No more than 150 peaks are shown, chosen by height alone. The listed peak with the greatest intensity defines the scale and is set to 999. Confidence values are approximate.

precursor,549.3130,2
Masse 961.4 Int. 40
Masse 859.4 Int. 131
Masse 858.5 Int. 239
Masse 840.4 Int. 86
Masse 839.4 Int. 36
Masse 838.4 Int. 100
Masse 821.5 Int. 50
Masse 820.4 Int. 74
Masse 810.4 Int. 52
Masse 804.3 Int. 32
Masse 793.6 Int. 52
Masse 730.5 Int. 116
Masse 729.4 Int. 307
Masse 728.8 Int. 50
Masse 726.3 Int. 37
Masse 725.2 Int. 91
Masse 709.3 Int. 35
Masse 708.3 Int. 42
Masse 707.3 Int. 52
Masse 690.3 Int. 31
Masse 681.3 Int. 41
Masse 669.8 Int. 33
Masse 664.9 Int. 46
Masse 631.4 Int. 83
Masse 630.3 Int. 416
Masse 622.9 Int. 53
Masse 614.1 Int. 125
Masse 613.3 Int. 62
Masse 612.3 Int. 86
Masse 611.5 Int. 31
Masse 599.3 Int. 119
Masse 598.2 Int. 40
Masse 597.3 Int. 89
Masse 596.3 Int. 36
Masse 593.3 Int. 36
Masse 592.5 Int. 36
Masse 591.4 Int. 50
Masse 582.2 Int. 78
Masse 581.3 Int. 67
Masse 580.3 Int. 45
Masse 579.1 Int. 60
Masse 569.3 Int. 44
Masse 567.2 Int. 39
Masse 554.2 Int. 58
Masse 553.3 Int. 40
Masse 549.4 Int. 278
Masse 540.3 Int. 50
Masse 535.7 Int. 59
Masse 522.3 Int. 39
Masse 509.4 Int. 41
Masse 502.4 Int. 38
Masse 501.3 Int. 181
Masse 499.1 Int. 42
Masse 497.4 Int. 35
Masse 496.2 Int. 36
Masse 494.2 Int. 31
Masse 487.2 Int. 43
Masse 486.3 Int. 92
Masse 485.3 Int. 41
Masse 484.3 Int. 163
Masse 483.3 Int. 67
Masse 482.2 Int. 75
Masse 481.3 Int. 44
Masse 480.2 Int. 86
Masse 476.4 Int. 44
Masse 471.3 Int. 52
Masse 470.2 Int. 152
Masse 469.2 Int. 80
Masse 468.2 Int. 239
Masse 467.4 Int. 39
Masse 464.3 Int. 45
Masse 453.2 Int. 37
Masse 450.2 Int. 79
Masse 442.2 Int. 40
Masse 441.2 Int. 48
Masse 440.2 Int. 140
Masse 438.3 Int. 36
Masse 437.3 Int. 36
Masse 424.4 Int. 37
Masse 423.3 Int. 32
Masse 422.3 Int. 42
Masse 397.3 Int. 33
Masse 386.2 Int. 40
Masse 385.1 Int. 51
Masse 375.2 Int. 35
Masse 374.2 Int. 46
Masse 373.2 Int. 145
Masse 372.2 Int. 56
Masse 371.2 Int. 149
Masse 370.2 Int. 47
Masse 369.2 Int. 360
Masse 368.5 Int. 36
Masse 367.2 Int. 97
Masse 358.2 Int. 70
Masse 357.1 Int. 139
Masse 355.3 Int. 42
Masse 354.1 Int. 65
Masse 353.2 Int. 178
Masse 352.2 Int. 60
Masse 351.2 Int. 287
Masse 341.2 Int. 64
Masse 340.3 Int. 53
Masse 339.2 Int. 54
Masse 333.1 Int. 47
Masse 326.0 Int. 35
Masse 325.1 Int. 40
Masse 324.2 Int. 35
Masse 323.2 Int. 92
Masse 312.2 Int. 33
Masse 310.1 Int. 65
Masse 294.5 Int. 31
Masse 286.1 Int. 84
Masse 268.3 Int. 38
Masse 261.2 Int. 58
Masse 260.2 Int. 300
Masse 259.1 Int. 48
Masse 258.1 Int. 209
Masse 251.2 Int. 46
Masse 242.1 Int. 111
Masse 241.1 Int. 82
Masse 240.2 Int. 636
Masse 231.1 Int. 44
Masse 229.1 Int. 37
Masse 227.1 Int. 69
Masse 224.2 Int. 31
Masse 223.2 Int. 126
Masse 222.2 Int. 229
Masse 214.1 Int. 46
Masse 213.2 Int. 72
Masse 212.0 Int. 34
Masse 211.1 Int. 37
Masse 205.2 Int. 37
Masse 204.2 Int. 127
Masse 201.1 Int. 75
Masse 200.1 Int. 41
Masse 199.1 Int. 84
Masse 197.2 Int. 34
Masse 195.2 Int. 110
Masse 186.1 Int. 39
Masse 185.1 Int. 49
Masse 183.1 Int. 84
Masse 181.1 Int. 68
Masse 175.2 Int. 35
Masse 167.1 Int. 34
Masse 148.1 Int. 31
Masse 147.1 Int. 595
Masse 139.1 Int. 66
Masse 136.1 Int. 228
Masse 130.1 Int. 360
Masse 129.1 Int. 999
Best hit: [-17.0265]-QKEVEQLIK, probability 0.99
Mods: ammonia loss on the N-terminus | Formula: C49H84N12O16 | Calculated monoisotopic mass: 1096.6128 Da | Precursor error: -1.3 ppm | Explained intensity: 47% | Cleavages seen: 7 of 8 | Protein: Proteasome subunit alpha type-4 (Psma4, P21670) | Residues: 230-238 | Species: Rattus norvegicus
Annotation:
147.1	y1
260.2	y2
373.2	y3
501.3	y4
630.3	y5
729.4	y6
858.5	y7
240.2	b2
369.2	b3
468.2	b4
597.3	b5
725.2	b6
838.4	b7
129.1	y1-H2O
242.1	y2-H2O
484.3	y4-NH3
612.3	y5-H2O
222.2	b2-H2O
351.2	b3-H2O
450.2	b4-H2O
707.3	b6-H2O
820.4	b7-H2O
440.2	a4
370.2	b3 M+1
374.2	y3 M+1
469.2	b4 M+1
485.3	y4-NH3 M+1
502.4	y4 M+1
598.2	b5 M+1
631.4	y5 M+1
726.3	b6 M+1
730.5	y6 M+1
839.4	b7 M+1
859.4	y7 M+1

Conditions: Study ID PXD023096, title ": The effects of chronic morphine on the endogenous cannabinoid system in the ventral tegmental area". Source organism: Rattus norvegicus. Sample details: strain: Sprague Dawley; material: ventral tegmental area tissue; extract: RIPA lysate, SDS-PAGE in-gel trypsin digest. The instrument in this experiment was Orbitrap Fusion Lumos. MS2 resolution: low (0.5 m/z tolerance).